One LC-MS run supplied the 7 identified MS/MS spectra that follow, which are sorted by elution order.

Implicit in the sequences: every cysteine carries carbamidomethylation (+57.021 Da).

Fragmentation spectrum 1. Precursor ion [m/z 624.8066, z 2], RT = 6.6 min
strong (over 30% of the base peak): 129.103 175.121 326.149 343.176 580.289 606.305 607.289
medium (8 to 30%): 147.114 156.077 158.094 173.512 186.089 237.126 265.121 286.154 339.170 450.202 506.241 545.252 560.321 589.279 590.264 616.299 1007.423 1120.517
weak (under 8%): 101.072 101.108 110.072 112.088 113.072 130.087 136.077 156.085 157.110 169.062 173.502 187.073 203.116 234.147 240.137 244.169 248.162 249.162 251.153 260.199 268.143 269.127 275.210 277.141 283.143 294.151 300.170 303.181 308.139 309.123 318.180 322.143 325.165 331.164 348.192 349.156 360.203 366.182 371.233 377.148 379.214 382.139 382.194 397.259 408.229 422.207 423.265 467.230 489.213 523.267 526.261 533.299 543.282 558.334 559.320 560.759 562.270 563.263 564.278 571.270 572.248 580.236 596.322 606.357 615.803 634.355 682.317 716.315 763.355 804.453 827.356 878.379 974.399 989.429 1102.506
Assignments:
147.114 y_1 +K
275.210 y_2 +K
533.299 y_4 +EE
763.355 y_6 +DD
878.379 y_7 +D
1007.423 y_8 +E
1120.517 y_9 +L
560.759 y_9++
371.233 b_3 +KLE
716.315 b_6 +DDD
974.399 b_8 +EE
1102.506 b_9 +K
129.103 y_1-H2O
130.087 y_1-NH3
989.429 y_8-H2O
827.356 b_7-H2O
101.108 a_1
615.803 p-H2O++
616.299 p-NH3++
ID: KLEDDDEEKK - highly likely
Calculated mass: 1247.5881 Da
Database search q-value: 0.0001
Order not fixed by the main ion series: none

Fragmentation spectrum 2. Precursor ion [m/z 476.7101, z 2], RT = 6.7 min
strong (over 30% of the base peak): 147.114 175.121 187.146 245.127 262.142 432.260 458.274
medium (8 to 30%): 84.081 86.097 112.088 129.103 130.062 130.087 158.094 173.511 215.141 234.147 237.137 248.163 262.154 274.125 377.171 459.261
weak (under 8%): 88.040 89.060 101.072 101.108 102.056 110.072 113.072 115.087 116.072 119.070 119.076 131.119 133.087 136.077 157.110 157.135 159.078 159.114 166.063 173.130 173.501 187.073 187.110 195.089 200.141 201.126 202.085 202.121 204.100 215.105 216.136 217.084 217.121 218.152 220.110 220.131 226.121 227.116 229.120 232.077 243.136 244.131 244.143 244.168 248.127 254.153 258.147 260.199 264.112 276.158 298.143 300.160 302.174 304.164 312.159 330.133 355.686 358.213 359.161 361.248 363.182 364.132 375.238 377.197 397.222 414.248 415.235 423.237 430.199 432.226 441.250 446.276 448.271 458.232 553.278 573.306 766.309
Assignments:
147.114 y_1 +K
234.147 y_2 +S
766.309 y_6
187.110 b_2 +SV
430.199 b_4 +EN
129.103 y_1-H2O
130.087 y_1-NH3
216.136 y_2-H2O
217.121 y_2-NH3
298.143 b_3-H2O
159.114 a_2
84.081 imm(K-NH3)
101.108 imm(K)
102.056 imm(E)
ID: SVENECSK - highly likely
Calculated mass: 951.3968 Da
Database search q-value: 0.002
Order not fixed by the main ion series: S1-V2, E3-N4, E5-C6

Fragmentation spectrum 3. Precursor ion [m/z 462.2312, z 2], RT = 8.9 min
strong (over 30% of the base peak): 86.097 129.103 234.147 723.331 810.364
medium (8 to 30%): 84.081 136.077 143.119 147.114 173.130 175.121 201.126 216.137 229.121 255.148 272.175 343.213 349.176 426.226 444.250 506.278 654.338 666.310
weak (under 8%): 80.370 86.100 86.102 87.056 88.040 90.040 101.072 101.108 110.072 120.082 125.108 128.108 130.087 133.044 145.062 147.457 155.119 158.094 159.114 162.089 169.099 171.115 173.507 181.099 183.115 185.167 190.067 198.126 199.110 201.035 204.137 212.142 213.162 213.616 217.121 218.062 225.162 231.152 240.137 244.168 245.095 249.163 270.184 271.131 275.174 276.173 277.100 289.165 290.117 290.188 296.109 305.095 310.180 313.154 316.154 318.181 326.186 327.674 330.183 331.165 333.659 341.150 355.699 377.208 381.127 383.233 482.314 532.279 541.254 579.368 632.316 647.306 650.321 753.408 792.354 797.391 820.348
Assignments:
147.114 y_1 +K
204.137 y_2 +G
318.181 y_3 +N
532.279 y_5 +DV
647.306 y_6 +D
810.364 y_7 +Y
129.103 y_1-H2O
130.087 y_1-NH3
792.354 y_7-H2O
249.163 a_2
84.081 imm(K-NH3)
86.097 imm(L/I)
87.056 imm(N)
88.040 imm(D)
101.108 imm(K)
136.077 imm(Y)
ID: LYDDVNGK - highly likely
Calculated mass: 922.4396 Da
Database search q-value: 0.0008
Order not fixed by the main ion series: D4-V5
Probable co-eluting peptide: LSGCYAPR, charge 2, m/z 462.22; its peaks: y_1 175.121, b_2 201.126, y_2 272.175, y_3 343.213, y_4 506.278, y_5 666.310, y_6 723.331

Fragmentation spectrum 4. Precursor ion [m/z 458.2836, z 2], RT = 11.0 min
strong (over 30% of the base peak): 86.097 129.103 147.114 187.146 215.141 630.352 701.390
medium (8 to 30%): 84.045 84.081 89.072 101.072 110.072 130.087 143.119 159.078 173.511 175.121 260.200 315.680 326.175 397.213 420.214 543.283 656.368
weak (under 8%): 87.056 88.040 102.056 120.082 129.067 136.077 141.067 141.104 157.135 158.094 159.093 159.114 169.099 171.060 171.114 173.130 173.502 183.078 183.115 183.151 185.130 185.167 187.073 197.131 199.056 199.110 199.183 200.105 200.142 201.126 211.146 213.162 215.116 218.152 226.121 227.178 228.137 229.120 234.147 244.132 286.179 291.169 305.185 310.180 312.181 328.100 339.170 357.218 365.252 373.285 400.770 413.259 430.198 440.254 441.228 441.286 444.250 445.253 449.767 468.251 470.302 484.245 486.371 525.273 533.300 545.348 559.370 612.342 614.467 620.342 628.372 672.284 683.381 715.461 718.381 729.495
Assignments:
147.114 y_1 +K
260.200 y_2 +I
373.285 y_3 +I
486.371 y_4 +L
614.467 y_5 +K
729.495 y_6 +D
365.252 y_6++
400.770 y_7++ +A
187.073 b_2 +DA
430.198 b_4 +DK
543.283 b_5 +L
656.368 b_6 +I
129.103 y_1-H2O
130.087 y_1-NH3
525.273 b_5-H2O
88.040 a_1
159.078 a_2
628.372 a_6
449.767 p-NH3++
357.218 internal-DKL
470.302 internal-DKLI
84.081 imm(K-NH3)
86.097 imm(L/I)
ID: DADKLIIK - almost certain
Calculated mass: 914.5437 Da
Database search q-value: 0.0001
Order not fixed by the main ion series: none

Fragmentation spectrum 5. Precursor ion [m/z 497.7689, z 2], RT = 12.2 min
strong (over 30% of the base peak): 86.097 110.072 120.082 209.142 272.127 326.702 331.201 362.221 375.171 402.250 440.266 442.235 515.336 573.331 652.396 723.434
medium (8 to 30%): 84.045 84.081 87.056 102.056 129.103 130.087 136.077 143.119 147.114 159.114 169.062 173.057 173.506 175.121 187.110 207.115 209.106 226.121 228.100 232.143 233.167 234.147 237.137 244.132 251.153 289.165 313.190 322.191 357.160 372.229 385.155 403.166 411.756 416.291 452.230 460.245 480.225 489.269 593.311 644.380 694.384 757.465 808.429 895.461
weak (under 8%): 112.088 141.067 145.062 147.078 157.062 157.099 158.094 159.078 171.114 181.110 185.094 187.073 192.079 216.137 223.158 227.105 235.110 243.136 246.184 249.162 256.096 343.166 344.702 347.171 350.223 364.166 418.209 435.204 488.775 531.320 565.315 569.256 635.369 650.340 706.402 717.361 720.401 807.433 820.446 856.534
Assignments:
147.114 y_1 +K
246.184 y_2 +V
416.291 y_4 +GL
531.320 y_5 +D
694.384 y_6 +Y
808.429 y_7 +N
895.461 y_8 +S
187.110 b_2 +VS
129.103 y_1-H2O
130.087 y_1-NH3
159.114 a_2
84.081 imm(K-NH3)
86.097 imm(L/I)
87.056 imm(N)
136.077 imm(Y)
ID: VSNYDGLVK - highly likely
Calculated mass: 993.5131 Da
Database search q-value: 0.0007
Order not fixed by the main ion series: G6-L7

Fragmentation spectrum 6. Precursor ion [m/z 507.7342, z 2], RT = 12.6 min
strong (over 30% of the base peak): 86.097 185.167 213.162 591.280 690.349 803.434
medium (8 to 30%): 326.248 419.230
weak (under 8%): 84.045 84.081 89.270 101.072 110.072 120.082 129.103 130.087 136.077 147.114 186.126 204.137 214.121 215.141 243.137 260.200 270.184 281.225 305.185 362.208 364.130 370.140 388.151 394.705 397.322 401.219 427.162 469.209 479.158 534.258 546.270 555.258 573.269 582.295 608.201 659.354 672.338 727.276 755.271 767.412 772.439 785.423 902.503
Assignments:
147.114 y_1 +K
260.200 y_2 +L
394.705 y_6++
364.130 b_3 +[Gln->pyro-Glu]-QDH
479.158 b_4 +D
608.201 b_5 +E
755.271 b_6 +F
129.103 y_1-H2O
130.087 y_1-NH3
84.045 a_1
727.276 a_6
84.081 imm(K-NH3)
86.097 imm(L/I)
101.072 imm(Q)
110.072 imm(H)
120.082 imm(F)
ID: [Gln->pyro-Glu]-QDHDEFLK - almost certain
Calculated mass: 1013.4454 Da
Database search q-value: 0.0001
Order not fixed by the main ion series: Q1-D2

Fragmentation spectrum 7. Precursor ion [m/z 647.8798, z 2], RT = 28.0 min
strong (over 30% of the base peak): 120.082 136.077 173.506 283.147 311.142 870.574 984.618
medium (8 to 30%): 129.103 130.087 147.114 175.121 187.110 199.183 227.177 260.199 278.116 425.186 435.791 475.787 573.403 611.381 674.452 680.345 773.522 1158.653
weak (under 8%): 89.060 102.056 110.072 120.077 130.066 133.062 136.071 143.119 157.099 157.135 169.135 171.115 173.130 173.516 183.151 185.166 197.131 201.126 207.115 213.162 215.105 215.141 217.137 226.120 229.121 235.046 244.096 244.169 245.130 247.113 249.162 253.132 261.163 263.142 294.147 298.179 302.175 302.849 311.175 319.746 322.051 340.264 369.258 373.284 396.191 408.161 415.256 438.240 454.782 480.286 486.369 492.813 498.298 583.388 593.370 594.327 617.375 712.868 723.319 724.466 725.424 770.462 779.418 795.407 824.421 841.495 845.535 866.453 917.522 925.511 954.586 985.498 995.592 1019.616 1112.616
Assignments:
147.114 y_1 +K
260.199 y_2 +L
373.284 y_3 +L
486.369 y_4 +L
573.403 y_5 +S
674.452 y_6 +T
773.522 y_7 +V
870.574 y_8 +P
435.791 y_8++
984.618 y_9 +N
492.813 y_9++
311.142 b_2 +FY
425.186 b_3 +N
129.103 y_1-H2O
130.087 y_1-NH3
408.161 b_3-NH3
283.147 a_2
169.135 internal-PV-CO
173.130 internal-VT-CO
197.131 internal-PV
199.183 internal-LL-CO
201.126 internal-VT
227.177 internal-LL
278.116 internal-YN
298.179 internal-PVT
302.175 internal-TSL
311.175 internal-NPV
340.264 internal-LLL
415.256 internal-TSLL
498.298 internal-PVTSL
611.381 internal-PVTSLL
120.082 imm(F)
136.077 imm(Y)
ID: FYNPVTSLLLK - almost certain
Calculated mass: 1293.7333 Da
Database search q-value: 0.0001
Order not fixed by the main ion series: F1-Y2

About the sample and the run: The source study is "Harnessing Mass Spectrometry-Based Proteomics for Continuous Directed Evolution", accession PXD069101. The sample comes from Saccharomyces cerevisiae. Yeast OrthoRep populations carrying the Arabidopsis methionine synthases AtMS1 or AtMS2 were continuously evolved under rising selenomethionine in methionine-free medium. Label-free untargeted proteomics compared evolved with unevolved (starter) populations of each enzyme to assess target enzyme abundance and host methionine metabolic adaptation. Protein digestion was performed with trypsin. Fragmentation used: HCD.